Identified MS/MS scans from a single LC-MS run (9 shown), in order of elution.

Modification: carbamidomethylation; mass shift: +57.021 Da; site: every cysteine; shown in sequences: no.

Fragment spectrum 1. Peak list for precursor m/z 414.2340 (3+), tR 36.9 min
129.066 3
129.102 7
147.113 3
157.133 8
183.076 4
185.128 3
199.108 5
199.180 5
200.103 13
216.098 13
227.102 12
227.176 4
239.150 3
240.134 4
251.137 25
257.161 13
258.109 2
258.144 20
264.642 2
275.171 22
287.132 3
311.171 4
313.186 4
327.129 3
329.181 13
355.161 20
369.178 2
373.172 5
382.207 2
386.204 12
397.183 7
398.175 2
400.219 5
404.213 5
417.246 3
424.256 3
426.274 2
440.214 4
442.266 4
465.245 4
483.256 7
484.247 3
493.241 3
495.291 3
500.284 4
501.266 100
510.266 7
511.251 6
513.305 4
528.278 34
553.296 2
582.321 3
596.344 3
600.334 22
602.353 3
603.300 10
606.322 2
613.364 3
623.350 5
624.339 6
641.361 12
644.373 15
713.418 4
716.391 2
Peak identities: {"y4+": 501.266, "b5+": 528.278, "y4++": 251.137, "y5+": 600.334, "y2+": 275.171, "internal PEQ": 355.161, "y2-NH3+": 258.144, "y2-H2O+": 257.161, "b2+": 200.103, "internal SQL": 329.181, "internal QS": 216.098, "internal PE": 227.102, "y3-H2O+": 386.204, "b6+": 641.361, "b4-H2O+": 397.183, "y1-H2O+": 129.102, "y4-H2O+": 483.256, "b5-H2O+": 510.266, "b5-NH3+": 511.251, "b6-NH3+": 624.339, "internal LL-CO": 199.180, "b6-H2O+": 623.350, "internal PE-CO": 199.108, "y3+": 404.213, "a5+": 500.284, "b2-NH3+": 183.076, "internal SQLL": 442.266, "internal LL": 227.176, "y6+": 713.418, "internal SQL-H2O": 311.171, "y1+": 147.113, "a6+": 613.364, "y5-H2O+": 582.321, "b3+": 287.132, "internal EQ": 258.109}
Best candidate: AQSQLLVPEQK
Match confidence: 99%
Precursor error: -1.7 ppm
Stretches of unproven order: A1-Q2, Q4-L5

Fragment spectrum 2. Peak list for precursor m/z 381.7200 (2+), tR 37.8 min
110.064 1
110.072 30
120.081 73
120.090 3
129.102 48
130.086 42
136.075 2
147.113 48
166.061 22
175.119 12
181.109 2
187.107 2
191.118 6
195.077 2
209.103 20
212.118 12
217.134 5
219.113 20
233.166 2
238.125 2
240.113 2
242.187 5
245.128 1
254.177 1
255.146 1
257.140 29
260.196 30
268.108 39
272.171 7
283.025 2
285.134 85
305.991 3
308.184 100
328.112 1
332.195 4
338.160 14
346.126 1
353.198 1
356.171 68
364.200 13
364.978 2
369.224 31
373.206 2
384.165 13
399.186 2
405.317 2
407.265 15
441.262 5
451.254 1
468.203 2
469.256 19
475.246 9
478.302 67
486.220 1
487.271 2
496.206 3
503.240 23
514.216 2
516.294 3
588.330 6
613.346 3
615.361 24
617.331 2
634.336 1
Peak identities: {"y5++": 308.184, "b2+": 285.134, "immonium F": 120.081, "b3+": 356.171, "y4+": 478.302, "y1-H2O+": 129.102, "y1+": 147.113, "y1-NH3+": 130.086, "immonium H": 110.072, "y2+": 260.196, "a2+": 257.140, "y5+": 615.361, "b4+": 503.240, "internal HA": 209.103, "internal AF": 219.113, "internal HAFL": 469.256, "y3+": 407.265, "b3-H2O+": 338.160, "a4+": 475.246, "internal AF-CO": 191.118, "y2-H2O+": 242.187, "internal AFL": 332.195, "internal HA-CO": 181.109, "precursor-NH3++": 373.206}
Best candidate: FHAFLK
Match confidence: 90%
Precursor error: +3.9 ppm
Stretches of unproven order: none

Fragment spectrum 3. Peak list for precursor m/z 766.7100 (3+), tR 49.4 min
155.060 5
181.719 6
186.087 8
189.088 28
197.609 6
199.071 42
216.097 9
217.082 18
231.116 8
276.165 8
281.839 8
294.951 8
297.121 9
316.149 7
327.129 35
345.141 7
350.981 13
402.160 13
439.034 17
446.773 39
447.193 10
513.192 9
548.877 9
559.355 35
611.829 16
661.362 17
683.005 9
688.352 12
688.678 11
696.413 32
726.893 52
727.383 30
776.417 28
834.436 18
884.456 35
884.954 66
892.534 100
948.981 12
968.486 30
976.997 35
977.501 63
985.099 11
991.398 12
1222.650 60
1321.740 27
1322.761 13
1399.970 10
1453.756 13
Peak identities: {"y8+": 892.534, "y16++ isotope": 884.954, "y18++ isotope": 977.501, "y11+": 1222.650, "y13++": 726.893, "b2-H2O+": 199.071, "y8++": 446.773, "y5+": 559.355, "y16++": 884.456, "b3-H2O+": 327.129, "y18++": 976.997, "y6+": 696.413, "y18-NH3++": 968.486, "a2+": 189.088, "y14++": 776.417, "y12+": 1321.740, "b2+": 217.082, "y12++": 661.362, "y11++": 611.829, "b4+": 402.160, "internal TDVM": 447.193, "internal NT": 216.097, "b5-NH3+": 513.192, "internal VM": 231.116, "internal QG": 186.087, "y2+": 276.165, "b3+": 345.141, "internal TDV": 316.149}
Best candidate: DTQGQTDVMVNTDPVHGLLTR picked at isotope +1
Match confidence: 90%
Stretches of unproven order: D1-T2, T6-D7, N11-D13, P14-V15, G17-L19, T20-R21

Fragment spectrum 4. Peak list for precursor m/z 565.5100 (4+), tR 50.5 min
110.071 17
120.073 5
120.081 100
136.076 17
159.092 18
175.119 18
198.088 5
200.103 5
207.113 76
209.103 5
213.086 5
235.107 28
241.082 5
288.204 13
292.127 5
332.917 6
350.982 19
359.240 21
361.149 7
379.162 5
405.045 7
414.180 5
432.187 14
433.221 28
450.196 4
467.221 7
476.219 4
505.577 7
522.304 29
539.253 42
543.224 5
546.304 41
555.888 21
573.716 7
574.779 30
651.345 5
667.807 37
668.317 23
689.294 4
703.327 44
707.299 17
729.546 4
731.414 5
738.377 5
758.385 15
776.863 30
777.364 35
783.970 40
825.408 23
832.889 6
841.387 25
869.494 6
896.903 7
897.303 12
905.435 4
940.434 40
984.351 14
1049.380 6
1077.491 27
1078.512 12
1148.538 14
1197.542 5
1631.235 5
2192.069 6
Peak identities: {"immonium F": 120.081, "a2+": 207.113, "y12++": 703.327, "y9++": 539.253, "y8+": 940.434, "y11++": 667.807, "y13++ isotope": 777.364, "y10++": 574.779, "y13++": 776.863, "y4+": 522.304, "b2+": 235.107, "y9+": 1077.491, "y14++": 841.387, "y7+": 825.408, "y3+": 359.240, "immonium W": 159.092, "y1+": 175.119, "immonium H": 110.071, "b7+": 707.299, "immonium Y": 136.076, "b5-H2O+": 432.187, "y10+": 1148.538, "y2+": 288.204, "y15-NH3++": 896.903, "b4-H2O+": 361.149, "internal AQ": 200.103, "internal AH": 209.103, "b4+": 379.162, "y6+": 738.377, "b3+": 292.127, "y5+": 651.345, "b5+": 450.196, "b7-H2O+": 689.294}
Best candidate: SFGSAQEFAWAHDSSEYAIR
Match confidence: 99%
Precursor error: +3.6 ppm
Stretches of unproven order: S1-F2

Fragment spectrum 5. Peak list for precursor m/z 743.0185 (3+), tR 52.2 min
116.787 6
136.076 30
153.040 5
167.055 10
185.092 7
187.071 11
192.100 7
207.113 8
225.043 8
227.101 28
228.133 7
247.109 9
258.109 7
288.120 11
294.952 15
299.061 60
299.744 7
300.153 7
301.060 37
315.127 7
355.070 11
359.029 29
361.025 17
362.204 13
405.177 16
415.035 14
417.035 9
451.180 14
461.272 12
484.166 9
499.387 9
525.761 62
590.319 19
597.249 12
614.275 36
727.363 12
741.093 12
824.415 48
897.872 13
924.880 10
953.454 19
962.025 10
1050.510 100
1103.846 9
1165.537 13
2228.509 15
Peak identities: {"y9+": 1050.510, "y9++": 525.761, "y7+": 824.415, "b6+": 614.275, "immonium Y": 136.076, "internal PE": 227.101, "y5+": 590.319, "y8+": 953.454, "internal YTAD": 451.180, "y3+": 362.204, "y10+": 1165.537, "b7+": 727.363, "b6-NH3+": 597.249, "y4+": 461.272, "b2+": 187.071, "internal TAD": 288.120, "b5-NH3+": 484.166, "b3+": 258.109, "internal NL": 228.133}
Best candidate: ADAENLIYTADPESFEVNTK
Match confidence: 99%
Precursor error: +0.4 ppm
Stretches of unproven order: A1-D2, E4-L6, Y8-A10, S14-F15, N18-K20

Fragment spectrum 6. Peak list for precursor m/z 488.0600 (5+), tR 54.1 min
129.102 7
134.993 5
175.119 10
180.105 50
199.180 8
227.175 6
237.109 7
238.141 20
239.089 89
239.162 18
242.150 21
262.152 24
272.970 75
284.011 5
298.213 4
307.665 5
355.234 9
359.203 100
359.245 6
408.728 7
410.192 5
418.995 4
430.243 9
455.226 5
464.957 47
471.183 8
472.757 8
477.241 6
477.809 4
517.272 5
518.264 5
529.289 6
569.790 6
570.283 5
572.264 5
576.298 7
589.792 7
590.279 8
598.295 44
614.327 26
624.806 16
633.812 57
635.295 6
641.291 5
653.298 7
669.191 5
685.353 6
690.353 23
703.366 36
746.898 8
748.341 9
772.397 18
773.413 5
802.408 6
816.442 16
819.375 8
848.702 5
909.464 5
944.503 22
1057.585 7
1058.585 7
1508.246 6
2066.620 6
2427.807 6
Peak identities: {"y3+": 359.203, "y14++": 633.812, "y3++": 180.105, "y13++": 598.295, "b7+": 703.366, "y6+": 614.327, "y2+": 262.152, "y15++": 690.353, "b9+": 944.503, "internal LQ": 242.150, "y8+": 772.397, "b8+": 816.442, "y14-H2O++": 624.806, "y1+": 175.119, "y4+": 430.243, "internal LLQ": 355.234, "y16++": 746.898, "b9++": 472.757, "b6+": 590.279, "internal LL-CO": 199.180, "b10+ isotope": 1058.585, "b10+": 1057.585, "b8++": 408.728, "y13-NH3++": 589.792, "y17-NH3++": 802.408, "y12++": 569.790, "internal LL": 227.175, "b7-H2O+": 685.353, "b10++": 529.289, "y6++": 307.665, "y9++": 455.226, "y9+": 909.464, "y5+": 517.272, "b6-H2O+": 572.264, "internal LLA": 298.213}
Best candidate: SKSEASLLQLLAGAGTHGTPSAPSR
Match confidence: 99%
Precursor error: -5.4 ppm
Stretches of unproven order: S1-S6, A14-T16, G18-T19

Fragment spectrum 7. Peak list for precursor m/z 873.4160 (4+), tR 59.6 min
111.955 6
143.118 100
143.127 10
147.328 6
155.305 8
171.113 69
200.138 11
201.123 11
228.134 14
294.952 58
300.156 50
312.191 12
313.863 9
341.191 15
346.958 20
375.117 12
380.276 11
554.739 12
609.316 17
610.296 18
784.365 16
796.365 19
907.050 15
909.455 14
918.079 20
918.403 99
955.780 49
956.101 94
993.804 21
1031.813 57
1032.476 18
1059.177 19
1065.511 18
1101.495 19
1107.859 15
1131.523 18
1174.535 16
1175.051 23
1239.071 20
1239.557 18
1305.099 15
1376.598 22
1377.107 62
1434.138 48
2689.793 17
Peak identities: {"a2+": 143.118, "b2+": 171.113, "y25++ isotope": 1377.107, "b3+": 300.156, "y26+++": 955.780, "y25++": 1376.598, "y22++": 1239.071, "y25+++": 918.079, "y7+": 796.365, "y6+": 610.296, "b6-NH3+": 609.316, "y21++": 1174.535, "y3+": 341.191, "y8+": 909.455}
Best candidate: GIEVNLLGSMESESWGHRGEENGLLWGPDGHK
Match confidence: 90%
Precursor error: -0.7 ppm
Stretches of unproven order: G1-I2, V4-L6, G8-M10, S12-L24, G27-D29, G30-K32

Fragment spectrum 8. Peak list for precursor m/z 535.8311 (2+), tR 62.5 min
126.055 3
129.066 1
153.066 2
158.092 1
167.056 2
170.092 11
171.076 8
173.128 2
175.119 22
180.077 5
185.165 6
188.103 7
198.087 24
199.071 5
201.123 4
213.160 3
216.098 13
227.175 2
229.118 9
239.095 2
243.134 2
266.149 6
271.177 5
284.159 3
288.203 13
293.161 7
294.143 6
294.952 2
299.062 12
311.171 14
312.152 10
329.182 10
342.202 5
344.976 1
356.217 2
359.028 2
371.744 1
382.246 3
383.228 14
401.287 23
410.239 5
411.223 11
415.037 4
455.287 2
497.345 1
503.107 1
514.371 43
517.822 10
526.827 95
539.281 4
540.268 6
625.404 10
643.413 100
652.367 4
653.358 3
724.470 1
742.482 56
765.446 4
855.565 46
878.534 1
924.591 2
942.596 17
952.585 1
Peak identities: {"y5+": 643.413, "precursor-H2O++": 526.827, "y6+": 742.482, "y7+": 855.565, "y4+": 514.371, "b2-H2O+": 198.087, "y3+": 401.287, "y1+": 175.119, "y8+": 942.596, "b3-H2O+": 311.171, "y2+": 288.203, "b2+": 216.098, "b4-NH3+": 411.223, "y5-H2O+": 625.404, "b3+": 329.182, "b3-NH3+": 312.152, "internal VE": 229.118, "a2+": 188.103, "b5-NH3+": 540.268, "internal LV-CO": 185.165, "internal LVE": 342.202, "b4-H2O+": 410.239, "y2-NH3+": 271.177, "b2-NH3+": 199.071, "b5-H2O+": 539.281, "b7-H2O+": 765.446, "internal SL": 201.123, "b6-H2O+": 652.367, "internal LV": 213.160, "internal ELL": 356.217, "internal LVEL": 455.287, "y8-H2O+": 924.591, "internal LL": 227.175, "internal EL": 243.134, "internal SL-CO": 173.128, "y1-NH3+": 158.092, "y4-NH3+": 497.345, "y6++": 371.744, "y6-H2O+": 724.470, "b8-H2O+": 878.534}
Best candidate: QSLVELLIR
Match confidence: 99%
Precursor error: -1.8 ppm
Stretches of unproven order: none

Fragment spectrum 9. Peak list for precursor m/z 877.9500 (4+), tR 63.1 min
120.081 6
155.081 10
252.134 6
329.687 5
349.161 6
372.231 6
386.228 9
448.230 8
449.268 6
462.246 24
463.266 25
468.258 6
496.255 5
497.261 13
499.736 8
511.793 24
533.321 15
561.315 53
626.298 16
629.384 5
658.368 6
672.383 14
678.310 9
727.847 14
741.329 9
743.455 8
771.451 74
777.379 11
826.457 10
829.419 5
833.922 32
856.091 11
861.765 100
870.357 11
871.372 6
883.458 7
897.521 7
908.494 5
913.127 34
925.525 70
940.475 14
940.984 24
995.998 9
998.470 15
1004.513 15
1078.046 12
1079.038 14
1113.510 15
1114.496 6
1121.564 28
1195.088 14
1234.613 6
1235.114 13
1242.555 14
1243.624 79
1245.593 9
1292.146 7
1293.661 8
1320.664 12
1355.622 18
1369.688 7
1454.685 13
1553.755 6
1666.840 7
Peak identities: {"y22+++": 861.765, "y21++": 1243.624, "b7+": 771.451, "b9+": 925.525, "b5+": 561.315, "y24+++": 913.127, "y14++": 833.922, "y19++": 1121.564, "b9++": 463.266, "internal PNHL": 462.246, "y16++ isotope": 940.984, "b10++": 511.793, "y11+": 1355.622, "y5+": 626.298, "y8+": 998.470, "y17++": 1004.513, "a5+": 533.321, "y16++": 940.475, "y20++": 1195.088, "internal PNHLPL": 672.383, "y12++": 727.847, "y12+": 1454.685, "y21-NH3++": 1235.114, "y4+": 497.261, "y23++": 1320.664, "y18++": 1078.046, "y13++": 777.379, "y7+": 870.357, "internal PG": 155.081, "b7++": 386.228, "y6+": 741.329, "y17-NH3++": 995.998, "y11++": 678.310, "a7+": 743.455, "b4+": 448.230, "y8++": 499.736, "y22++": 1292.146, "y14+": 1666.840, "y15++": 883.458, "b6+": 658.368, "y13+": 1553.755, "y21-H2O++": 1234.613, "internal PGP": 252.134, "internal PNH": 349.161, "immonium F": 120.081, "y21+++": 829.419, "b9-NH3+": 908.494, "b6++": 329.687, "internal PGPPF": 496.255}
Best candidate: VPNHLPLPGPPFSFQNVLVVLEDKEDEHNAR picked at isotope +1
Match confidence: 90%
Stretches of unproven order: V1-H4, L21-D23, H28-R31

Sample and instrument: The origin of the sample is Homo sapiens. The enzyme used for digestion was trypsin. Fragmentation by HCD.